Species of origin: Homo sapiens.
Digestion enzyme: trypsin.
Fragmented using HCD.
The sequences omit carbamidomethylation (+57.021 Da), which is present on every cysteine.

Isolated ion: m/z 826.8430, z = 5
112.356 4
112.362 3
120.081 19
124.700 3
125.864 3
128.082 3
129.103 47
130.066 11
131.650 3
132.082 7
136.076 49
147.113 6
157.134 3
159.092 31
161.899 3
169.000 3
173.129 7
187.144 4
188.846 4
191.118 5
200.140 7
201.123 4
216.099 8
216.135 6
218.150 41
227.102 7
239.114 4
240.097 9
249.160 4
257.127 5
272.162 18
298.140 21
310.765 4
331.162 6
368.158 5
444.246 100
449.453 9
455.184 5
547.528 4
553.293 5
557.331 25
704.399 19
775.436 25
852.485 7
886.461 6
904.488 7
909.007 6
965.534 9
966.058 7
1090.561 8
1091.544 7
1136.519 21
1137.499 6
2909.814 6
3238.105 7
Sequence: SKDFKNHVIKYLETLLYSQQQLAKYWEAFLPEAK picked at isotope +1, probability 90%
Elemental formula: C195H294N46O53 | Monoisotopic mass: 4128.1724 Da | Matched intensity: 69% | Backbone bonds with an ion: 11 of 33 | Source protein: Sorting nexin-1 (SNX1, Q13596) | Protein positions: 486-519 | Neutral mass: 4129.179 Da (M+1 peak) | Order taken from the database: S1-K2, F4-L15, L16-Y25, P31-E32
Peak annotations: y4 (444.25); immonium Y (136.08); y1-H2O (129.10); y2 (218.15); immonium W (159.09); y7 (775.44); y5 (557.33); internal-PEA (298.14); y6 (704.40); immonium F (120.08); internal-SQ (216.10); y9 (1090.56); y2-H2O (200.14); internal-PE (227.10); y8 (904.49); b2 (216.14); b15++ (909.01); b3 (331.16); y8-H2O (886.46); y1 (147.11); internal-QQ (257.13); y2-NH3 (201.12)